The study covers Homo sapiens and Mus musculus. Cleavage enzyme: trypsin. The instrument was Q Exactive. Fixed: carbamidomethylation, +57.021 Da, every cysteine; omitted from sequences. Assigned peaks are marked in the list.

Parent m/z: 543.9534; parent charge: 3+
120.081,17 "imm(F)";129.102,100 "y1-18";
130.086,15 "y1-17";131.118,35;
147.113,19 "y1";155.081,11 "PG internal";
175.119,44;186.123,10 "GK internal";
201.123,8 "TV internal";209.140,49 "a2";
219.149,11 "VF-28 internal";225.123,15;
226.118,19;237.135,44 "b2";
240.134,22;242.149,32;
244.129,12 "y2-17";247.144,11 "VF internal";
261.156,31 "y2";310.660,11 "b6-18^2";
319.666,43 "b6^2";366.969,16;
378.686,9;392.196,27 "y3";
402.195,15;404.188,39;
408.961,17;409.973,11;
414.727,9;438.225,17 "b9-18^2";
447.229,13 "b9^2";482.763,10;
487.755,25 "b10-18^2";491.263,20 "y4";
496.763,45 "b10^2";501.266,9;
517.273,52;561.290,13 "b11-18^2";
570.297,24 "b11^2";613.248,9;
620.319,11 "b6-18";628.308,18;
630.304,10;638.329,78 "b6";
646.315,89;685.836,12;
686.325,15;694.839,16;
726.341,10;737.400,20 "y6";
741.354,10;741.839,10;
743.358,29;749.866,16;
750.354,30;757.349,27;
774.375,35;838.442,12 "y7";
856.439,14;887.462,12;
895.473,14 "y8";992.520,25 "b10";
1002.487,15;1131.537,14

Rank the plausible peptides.
HVGKTDPGTVFVMNK
Estimated confidence: 0.99
Competing matches: none close
Another precursor seems to contribute: LQEKEDLQELNDR, 3+, precursor 543.94. Ions: y1 175.119; b2 242.149; y3 404.188; y4 517.273; y5 646.315; b6 743.358; y6 774.375; b7 856.439; y7 887.462; y8 1002.487